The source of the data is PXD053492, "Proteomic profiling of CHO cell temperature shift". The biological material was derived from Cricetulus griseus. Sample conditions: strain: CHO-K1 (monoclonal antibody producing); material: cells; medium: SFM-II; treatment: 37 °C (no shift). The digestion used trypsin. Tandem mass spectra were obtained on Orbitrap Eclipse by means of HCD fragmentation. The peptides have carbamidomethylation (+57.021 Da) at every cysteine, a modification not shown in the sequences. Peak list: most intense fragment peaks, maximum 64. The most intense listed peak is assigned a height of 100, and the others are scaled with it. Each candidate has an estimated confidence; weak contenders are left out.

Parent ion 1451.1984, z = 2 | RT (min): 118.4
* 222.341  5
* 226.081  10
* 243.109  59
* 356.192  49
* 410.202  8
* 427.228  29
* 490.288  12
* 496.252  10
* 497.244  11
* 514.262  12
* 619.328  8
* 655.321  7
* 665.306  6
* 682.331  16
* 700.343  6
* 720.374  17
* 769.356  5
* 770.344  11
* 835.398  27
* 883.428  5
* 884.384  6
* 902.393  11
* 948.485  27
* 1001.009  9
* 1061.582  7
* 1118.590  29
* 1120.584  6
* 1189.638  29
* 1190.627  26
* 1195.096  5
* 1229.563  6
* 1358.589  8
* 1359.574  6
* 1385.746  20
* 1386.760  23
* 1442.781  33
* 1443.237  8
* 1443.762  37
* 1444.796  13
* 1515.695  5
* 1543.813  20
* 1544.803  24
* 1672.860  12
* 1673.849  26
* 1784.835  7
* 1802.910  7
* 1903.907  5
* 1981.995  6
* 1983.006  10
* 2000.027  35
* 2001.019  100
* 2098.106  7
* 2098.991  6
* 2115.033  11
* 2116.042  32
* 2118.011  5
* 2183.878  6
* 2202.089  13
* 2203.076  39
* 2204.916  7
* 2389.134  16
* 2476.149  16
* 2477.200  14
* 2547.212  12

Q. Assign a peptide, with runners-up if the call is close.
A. NQLASWSDPTEETGPVAGILDTETLEK
Confidence in the match: very high

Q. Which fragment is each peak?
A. 226.081 b2-17, 243.109 b2, 356.192 b3, 410.202 b4-17, 427.228 b4, 490.288 y4, 496.252 b5-18, 497.244 b5-17, 514.262 b5, 619.328 y5, 682.331 b6-18, 700.343 b6, 720.374 y6, 769.356 b7-18, 770.344 b7-17, 835.398 y7, 884.384 b8-18, 902.393 b8, 948.485 y8, 1061.582 y9, 1118.590 y10, 1189.638 y11, 1229.563 b11, 1358.589 b12, 1385.746 y13, 1386.760 y13 iso1, 1442.781 y14, 1543.813 y15, 1672.860 y16, 1981.995 y19-18, 1983.006 y19-17, 2000.027 y19, 2115.033 y20, 2202.089 y21

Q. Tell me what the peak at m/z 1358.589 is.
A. m/z 1358.589 is assigned as b12, that is, the first 12 residues (NQLASWSDPTEE), charge 1+.

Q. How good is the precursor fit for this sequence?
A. We calculate m/z 1451.2036, so the error is -3.6 ppm.

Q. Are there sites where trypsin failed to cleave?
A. None were missed.